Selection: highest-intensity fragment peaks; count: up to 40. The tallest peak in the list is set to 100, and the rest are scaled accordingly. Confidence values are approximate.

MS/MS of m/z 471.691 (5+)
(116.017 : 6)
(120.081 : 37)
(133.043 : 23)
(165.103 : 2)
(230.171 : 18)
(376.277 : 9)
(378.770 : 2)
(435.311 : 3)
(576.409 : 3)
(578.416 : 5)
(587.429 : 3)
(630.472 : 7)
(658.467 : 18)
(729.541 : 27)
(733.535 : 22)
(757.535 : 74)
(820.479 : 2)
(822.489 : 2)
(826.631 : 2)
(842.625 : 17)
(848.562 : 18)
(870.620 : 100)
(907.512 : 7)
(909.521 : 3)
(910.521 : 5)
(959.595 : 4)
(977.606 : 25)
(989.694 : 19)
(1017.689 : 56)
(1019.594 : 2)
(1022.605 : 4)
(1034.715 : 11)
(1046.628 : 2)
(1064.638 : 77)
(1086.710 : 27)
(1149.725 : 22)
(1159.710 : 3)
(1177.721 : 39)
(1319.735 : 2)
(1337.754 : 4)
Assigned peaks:
y1 376.28
y2 733.54
y3 848.56
y4 977.61
y5 1064.64
y7 1337.75
b1 587.43
b2 658.47
b3 757.54
b4 870.62
b5 1017.69
b6 1177.72
y4-H2O 959.60
y5-H2O 1046.63
y7-H2O 1319.74
b6-H2O 1159.71
a2 630.47
a3 729.54
a4 842.63
a5 989.69
a6 1149.73
imm. F 120.08
imm. C(cam) 133.04
tag ion 230.17
Possible identities:
1) [TMT6plex]-K[TMT6plex]AVLFC[Carbamidomethyl]LSEDK[TMT6plex]K[TMT6plex]: 99%
Modified residues: a TMT 6/10/11-plex tag on the N-terminus, a TMT 6/10/11-plex tag on K1, carbamidomethylation on C6, a TMT 6/10/11-plex tag on K11 and a TMT 6/10/11-plex tag on K12 | Formula: C96[13C]16H188N20[15N]4O27S | Cleavages seen: 11 of 11

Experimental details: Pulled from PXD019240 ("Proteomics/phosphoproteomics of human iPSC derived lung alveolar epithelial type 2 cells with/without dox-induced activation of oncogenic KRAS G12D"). The sample comes from Homo sapiens. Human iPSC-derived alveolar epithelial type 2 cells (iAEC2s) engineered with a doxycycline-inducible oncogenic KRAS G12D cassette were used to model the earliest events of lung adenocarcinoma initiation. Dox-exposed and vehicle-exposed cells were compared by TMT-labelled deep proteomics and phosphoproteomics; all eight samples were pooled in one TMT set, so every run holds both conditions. The sample: strain: iPSC line with NKX2-1 GFP and SFTPC tdTomato reporters; material: iPSC-derived alveolar epithelial type 2 cells; genotype: doxycycline-inducible KRAS G12D in AAVS1; extract: whole proteome; tmt mix: doxycycline vs vehicle. The proteins had been digested by trypsin. Instrument: Q Exactive HF-X. Where isotope peaks gave a fragment's charge, it was converted to its singly charged m/z.